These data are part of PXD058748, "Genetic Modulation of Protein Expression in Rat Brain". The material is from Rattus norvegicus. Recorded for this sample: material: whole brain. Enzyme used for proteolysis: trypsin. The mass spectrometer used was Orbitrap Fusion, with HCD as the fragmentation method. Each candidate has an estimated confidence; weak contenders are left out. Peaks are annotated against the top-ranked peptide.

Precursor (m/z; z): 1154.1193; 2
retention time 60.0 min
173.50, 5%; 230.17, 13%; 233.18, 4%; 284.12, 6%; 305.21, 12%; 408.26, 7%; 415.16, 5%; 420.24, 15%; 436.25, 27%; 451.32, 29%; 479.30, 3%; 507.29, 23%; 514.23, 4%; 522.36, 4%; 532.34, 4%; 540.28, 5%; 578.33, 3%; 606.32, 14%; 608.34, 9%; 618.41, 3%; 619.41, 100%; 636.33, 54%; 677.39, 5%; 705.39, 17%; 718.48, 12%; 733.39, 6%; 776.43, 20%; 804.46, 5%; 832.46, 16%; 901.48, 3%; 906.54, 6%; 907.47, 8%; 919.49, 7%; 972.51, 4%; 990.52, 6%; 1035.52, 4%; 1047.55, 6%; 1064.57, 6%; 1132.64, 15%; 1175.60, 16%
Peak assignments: 284.12 = int PEG | 305.21 = tag ion | 408.26 = a1 | 415.16 = int PEGM | 436.25 = b1 | 451.32 = y1 | 479.30 = a2 | 507.29 = b2 | 514.23 = int PEGMV | 522.36 = y2 | 540.28 = int PVSAGQ | 608.34 = a3 | 619.41 = y3 | 636.33 = b3 | 705.39 = a4 | 718.48 = y4 | 733.39 = b4 | 804.46 = a5 | 832.46 = b5 | 901.48 = b6-H2O | 906.54 = y6 | 919.49 = b6 | 972.51 = b7-H2O | 990.52 = b7 | 1047.55 = b8 | 1132.64 = y8 | 1175.60 = b9
Assignment: [+304.2071]-MAEPVSAGQPEGMVPAK[+304.2071] (high)
Formula: C88[13C]14H169N21[15N]4O30S2; Calculated mass: 2306.2260 Da; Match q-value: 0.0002; Protein: G protein-regulated inducer of neurite outgrowth 1 (Gprin1, A0A8I6AJM0); Residues: 312-328; Taxon: Rattus norvegicus; Measured neutral mass: 2306.224 Da; Order not fixed by the main ion series: P10-E11, G12-M13